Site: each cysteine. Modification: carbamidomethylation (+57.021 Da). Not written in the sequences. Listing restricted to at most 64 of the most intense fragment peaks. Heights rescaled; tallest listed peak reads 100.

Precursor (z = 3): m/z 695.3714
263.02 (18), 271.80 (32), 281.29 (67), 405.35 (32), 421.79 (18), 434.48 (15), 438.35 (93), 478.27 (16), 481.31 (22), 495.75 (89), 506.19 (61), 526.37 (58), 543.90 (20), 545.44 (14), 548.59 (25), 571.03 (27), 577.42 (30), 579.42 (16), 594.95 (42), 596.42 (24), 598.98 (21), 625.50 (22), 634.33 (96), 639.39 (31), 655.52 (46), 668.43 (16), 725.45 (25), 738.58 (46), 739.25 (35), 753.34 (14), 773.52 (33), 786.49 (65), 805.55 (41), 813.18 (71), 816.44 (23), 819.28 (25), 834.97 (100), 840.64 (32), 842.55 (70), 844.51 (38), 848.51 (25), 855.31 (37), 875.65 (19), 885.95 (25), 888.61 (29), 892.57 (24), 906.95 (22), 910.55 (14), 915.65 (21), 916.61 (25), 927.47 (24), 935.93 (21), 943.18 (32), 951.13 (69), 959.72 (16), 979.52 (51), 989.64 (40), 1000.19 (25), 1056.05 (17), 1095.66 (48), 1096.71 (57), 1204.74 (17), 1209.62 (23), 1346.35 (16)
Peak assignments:
ion	m/z
b7^2	438.35
b8^2	495.75
y10	1095.66
b6	738.58
b8	989.64
y10^2	548.59
y8	927.47
y11-18^2	596.42
y11	1209.62
b5	625.50
b9^2	543.90
b7	875.65
b10^2	579.42
Putative IDs:
- (+27.99)-VRVELLHNPAFCSLATTK, very weak, 35%
- anything else, moderate, 65%

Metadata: Organism of origin: Homo sapiens. Sample details: material: blood plasma, immunodepleted of 14 abundant proteins. The peptides come from proteins digested with trypsin. Fragmentation was carried out by CID, with LTQ Orbitrap Elite as the instrument. Fragment m/z values are accurate only to about 0.5.